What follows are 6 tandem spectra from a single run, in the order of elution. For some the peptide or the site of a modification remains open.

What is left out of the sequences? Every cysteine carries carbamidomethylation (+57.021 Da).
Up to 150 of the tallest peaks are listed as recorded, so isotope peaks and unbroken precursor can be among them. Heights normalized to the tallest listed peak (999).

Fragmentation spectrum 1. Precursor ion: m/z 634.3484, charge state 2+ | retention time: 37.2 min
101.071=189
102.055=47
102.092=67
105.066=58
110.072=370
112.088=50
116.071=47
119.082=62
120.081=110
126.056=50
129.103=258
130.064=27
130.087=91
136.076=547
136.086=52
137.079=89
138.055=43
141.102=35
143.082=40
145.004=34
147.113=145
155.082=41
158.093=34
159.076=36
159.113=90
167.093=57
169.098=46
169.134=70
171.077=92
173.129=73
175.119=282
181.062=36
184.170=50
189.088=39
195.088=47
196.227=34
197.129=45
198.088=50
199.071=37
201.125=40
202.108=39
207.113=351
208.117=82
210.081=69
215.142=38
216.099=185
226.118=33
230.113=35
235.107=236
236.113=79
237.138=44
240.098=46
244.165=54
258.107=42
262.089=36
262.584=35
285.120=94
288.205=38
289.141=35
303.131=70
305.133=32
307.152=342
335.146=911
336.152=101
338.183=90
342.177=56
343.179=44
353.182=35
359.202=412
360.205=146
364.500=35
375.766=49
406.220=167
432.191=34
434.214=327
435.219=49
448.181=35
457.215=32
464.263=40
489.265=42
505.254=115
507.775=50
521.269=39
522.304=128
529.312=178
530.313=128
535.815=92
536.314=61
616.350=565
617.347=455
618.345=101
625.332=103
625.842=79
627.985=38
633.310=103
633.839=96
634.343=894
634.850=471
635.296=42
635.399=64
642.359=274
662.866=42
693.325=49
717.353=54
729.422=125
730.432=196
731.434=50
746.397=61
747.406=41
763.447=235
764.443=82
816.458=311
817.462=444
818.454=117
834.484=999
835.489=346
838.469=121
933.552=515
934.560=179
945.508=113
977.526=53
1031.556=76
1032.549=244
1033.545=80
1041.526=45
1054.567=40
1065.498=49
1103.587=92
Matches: {"(+26.02)-GGGHVAQIYAIR": 0.85}
PTMs: an acetaldehyde adduct on the N-terminus; Residues the ladder does not order: G1-G3, Q7-I8, Y9-A10
Assignments: {"101.071": "imm(Q)", "110.072": "imm(H)", "112.088": "imm(R-NH3)", "136.076": "imm(Y)", "137.079": "imm(Y) M+1", "158.093": "y1-NH3", "167.093": "internal-GH-CO", "175.119": "y1", "195.088": "internal-GH", "198.088": "b3", "207.113": "internal-YA-CO", "208.117": "internal-YA-CO M+1", "235.107": "internal-YA", "236.113": "internal-YA M+1", "288.205": "y2", "307.152": "a4", "335.146": "b4", "336.152": "b4 M+1", "406.220": "a5", "434.214": "b5", "435.219": "b5 M+1", "505.254": "b6", "522.304": "y4", "535.815": "y9^2", "536.314": "y9^2 M+1", "625.842": "parent-NH3^2", "746.397": "b8", "747.406": "b8 M+1", "763.447": "y6", "817.462": "y7-NH3", "834.484": "y7", "835.489": "y7 M+1", "933.552": "y8", "934.560": "y8 M+1"}

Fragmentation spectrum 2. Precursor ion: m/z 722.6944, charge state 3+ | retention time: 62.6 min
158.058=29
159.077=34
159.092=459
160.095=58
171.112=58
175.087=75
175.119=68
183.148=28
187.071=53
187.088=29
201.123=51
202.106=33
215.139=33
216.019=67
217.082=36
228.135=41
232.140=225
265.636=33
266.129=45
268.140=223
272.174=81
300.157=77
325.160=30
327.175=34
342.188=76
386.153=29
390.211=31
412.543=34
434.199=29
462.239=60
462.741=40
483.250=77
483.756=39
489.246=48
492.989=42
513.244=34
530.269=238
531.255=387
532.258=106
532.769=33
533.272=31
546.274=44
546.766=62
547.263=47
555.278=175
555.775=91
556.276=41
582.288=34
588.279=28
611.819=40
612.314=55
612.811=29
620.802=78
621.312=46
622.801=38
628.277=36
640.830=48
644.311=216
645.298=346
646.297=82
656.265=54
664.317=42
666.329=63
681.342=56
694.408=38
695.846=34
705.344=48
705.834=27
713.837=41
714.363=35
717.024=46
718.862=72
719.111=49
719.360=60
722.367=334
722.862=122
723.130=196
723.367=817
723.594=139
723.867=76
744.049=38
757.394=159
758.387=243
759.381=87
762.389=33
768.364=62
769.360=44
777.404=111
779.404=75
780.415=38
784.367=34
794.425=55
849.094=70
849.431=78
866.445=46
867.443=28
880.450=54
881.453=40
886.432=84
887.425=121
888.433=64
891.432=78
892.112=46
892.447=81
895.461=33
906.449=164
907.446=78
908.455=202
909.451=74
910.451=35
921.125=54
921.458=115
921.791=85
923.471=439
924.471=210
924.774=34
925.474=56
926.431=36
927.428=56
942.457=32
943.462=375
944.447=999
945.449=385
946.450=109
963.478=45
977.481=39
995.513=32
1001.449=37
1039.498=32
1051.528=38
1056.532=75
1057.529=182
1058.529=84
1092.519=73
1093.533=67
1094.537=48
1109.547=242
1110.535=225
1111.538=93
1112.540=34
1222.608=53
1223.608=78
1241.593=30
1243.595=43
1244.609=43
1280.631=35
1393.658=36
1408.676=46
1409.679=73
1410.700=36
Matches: none found

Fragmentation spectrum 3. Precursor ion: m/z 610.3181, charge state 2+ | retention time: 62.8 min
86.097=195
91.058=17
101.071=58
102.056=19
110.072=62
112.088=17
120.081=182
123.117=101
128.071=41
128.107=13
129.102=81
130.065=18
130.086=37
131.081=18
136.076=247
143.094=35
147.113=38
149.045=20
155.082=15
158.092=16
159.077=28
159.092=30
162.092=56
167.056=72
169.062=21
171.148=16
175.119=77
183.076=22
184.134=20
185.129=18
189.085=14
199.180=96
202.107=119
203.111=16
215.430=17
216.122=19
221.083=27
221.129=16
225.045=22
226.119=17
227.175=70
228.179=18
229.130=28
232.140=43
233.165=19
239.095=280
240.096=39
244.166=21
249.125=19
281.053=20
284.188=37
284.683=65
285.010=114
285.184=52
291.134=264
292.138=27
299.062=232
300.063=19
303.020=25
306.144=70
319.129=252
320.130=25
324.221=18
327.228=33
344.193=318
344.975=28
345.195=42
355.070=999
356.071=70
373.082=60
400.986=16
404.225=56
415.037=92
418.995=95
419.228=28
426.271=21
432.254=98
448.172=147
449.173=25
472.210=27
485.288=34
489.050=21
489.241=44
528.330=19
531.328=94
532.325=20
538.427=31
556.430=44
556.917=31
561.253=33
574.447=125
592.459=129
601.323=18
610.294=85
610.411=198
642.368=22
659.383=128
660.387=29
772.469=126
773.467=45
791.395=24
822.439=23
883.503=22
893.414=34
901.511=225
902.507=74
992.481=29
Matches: {"(+26.02)-YEELQVTVGR": 0.85}
PTMs: an acetaldehyde adduct on the N-terminus; Residues the ladder does not order: Y1-E2, T7-V8
Assignments: {"86.097": "imm(L/I)", "101.071": "imm(Q)", "102.056": "imm(E)", "112.088": "imm(R-NH3)", "136.076": "imm(Y)", "158.092": "y1-NH3", "162.092": "a1", "175.119": "y1", "232.140": "y2", "291.134": "a2", "292.138": "a2 M+1", "319.129": "b2", "320.130": "b2 M+1", "432.254": "y4", "448.172": "b3", "449.173": "b3 M+1", "531.328": "y5", "561.253": "b4", "659.383": "y6", "660.387": "y6 M+1", "772.469": "y7", "773.467": "y7 M+1", "883.503": "y8-H2O", "901.511": "y8", "902.507": "y8 M+1"}

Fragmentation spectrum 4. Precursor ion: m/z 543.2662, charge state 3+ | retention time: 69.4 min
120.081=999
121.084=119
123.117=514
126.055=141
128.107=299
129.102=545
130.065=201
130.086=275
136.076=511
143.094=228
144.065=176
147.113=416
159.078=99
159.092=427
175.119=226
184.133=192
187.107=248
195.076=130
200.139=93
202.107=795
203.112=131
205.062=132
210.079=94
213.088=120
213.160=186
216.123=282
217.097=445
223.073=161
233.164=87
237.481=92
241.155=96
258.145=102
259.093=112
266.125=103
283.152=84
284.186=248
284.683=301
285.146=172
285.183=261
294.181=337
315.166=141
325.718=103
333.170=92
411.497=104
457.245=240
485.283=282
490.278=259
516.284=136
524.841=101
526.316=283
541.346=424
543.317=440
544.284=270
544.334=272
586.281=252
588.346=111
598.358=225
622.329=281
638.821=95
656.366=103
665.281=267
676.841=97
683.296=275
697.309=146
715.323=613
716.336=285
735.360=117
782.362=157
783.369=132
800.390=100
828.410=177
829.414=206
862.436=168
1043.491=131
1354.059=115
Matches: {"(+42.01)-ESQAKDVIEEYFK": 0.80}
Assignments: {"120.081": "imm(F)", "121.084": "imm(F) M+1", "129.102": "y1-H2O", "130.086": "y1-NH3", "136.076": "imm(Y)", "144.065": "a1", "147.113": "y1", "259.093": "b2", "294.181": "y2", "315.166": "internal-AKD", "457.245": "y3", "586.281": "b5", "676.841": "y11-NH3^2", "683.296": "b6-H2O", "697.309": "y5-H2O", "715.323": "y5", "782.362": "b7-H2O", "783.369": "b7-H2O M+1", "800.390": "b7", "828.410": "y6"}

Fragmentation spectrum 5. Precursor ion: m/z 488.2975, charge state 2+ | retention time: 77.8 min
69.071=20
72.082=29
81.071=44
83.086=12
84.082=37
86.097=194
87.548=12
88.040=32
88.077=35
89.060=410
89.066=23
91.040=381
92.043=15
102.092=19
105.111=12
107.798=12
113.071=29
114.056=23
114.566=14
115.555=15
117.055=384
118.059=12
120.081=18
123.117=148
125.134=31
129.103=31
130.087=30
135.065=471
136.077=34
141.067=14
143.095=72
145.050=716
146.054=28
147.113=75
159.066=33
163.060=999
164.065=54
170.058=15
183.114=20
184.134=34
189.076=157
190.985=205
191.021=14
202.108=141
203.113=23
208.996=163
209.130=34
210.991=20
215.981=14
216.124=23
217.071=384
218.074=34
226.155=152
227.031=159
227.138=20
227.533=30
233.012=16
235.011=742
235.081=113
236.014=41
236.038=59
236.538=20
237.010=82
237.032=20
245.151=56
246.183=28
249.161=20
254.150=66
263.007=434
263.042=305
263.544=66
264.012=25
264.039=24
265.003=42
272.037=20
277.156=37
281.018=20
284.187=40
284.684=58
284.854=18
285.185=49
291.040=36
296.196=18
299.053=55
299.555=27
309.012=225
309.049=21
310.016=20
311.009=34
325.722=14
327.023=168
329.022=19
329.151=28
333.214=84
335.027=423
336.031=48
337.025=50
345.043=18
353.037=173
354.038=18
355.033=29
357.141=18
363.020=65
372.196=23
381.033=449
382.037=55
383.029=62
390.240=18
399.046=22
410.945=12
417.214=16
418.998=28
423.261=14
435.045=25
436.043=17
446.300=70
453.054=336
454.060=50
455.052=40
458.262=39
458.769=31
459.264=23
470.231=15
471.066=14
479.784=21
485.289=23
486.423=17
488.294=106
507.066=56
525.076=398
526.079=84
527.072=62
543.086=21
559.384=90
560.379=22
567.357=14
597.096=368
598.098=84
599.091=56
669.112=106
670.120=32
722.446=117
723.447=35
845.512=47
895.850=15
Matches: {"(+26.02)-NLYIISVK": 0.40}
Assignments: {"72.082": "imm(V)", "84.082": "imm(K-NH3)", "86.097": "imm(L/I)", "113.071": "a1", "129.103": "y1-H2O", "130.087": "y1-NH3", "136.077": "imm(Y)", "141.067": "b1", "147.113": "y1", "226.155": "a2", "246.183": "y2", "254.150": "b2", "333.214": "y3", "417.214": "b3", "446.300": "y4", "479.784": "parent-NH3^2", "559.384": "y5", "722.446": "y6", "723.447": "y6 M+1"}

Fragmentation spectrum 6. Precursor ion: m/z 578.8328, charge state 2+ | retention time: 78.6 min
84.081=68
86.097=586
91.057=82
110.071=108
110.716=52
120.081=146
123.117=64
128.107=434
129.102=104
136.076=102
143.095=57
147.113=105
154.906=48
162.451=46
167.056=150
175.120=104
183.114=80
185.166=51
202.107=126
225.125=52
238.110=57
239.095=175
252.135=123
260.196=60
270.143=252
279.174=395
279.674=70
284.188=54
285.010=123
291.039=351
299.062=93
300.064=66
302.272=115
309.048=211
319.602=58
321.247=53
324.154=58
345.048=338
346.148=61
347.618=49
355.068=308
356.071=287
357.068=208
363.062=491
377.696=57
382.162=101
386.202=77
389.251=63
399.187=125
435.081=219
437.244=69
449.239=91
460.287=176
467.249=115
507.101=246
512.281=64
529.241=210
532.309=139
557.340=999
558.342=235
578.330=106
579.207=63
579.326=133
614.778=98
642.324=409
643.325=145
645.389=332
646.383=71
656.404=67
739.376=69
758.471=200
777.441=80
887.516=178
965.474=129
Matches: {"(+42.01)-INEILSNALK": 0.85}
PTMs: acetylation on the N-terminus; Residues the ladder does not order: I1-N2, S6-A8
Assignments: {"84.081": "imm(K-NH3)", "86.097": "imm(L/I)", "128.107": "a1", "129.102": "y1-H2O", "147.113": "y1", "252.135": "b2-H2O", "260.196": "y2", "270.143": "b2", "382.162": "b3-NH3", "386.202": "internal-LSNA", "399.187": "b3", "512.281": "b4", "532.309": "y5", "645.389": "y6", "758.471": "y7", "887.516": "y8"}

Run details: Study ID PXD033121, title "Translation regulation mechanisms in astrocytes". This sample is of Mus musculus origin. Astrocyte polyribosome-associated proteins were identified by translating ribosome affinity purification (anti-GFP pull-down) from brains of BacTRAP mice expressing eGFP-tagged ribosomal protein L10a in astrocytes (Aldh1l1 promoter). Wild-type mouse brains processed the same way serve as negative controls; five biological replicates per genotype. Digestion was done with trypsin. These are HCD spectra acquired on Q Exactive HF.